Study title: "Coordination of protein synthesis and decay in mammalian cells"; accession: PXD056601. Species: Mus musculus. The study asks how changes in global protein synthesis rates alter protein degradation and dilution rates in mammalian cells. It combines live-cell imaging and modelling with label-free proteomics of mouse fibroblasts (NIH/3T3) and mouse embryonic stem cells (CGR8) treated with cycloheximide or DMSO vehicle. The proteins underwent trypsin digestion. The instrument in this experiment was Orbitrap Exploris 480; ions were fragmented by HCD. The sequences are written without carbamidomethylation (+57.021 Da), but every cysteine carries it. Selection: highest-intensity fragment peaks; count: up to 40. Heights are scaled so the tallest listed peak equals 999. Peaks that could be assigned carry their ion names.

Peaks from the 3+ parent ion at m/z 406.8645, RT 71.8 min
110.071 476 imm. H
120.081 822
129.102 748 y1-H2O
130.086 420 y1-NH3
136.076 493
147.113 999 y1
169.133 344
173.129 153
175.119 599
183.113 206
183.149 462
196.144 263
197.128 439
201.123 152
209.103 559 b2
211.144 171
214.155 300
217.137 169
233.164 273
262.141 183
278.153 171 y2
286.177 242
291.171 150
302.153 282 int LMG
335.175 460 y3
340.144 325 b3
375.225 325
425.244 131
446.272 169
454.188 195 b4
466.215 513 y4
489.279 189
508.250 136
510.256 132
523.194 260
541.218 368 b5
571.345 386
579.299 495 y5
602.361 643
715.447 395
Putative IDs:
* AHMNSVLMGMK, firm, 99%
Molecular formula: C50H87N15O14S3
Theoretical neutral mass: 1217.5719 Da
Precursor mass error: -0.2 ppm
Intensity explained: 42%
From protein: Charged multivesicular body protein 3 (Chmp3, Q9CQ10)
Taxon: Mus musculus
Neutral mass: 1217.572 Da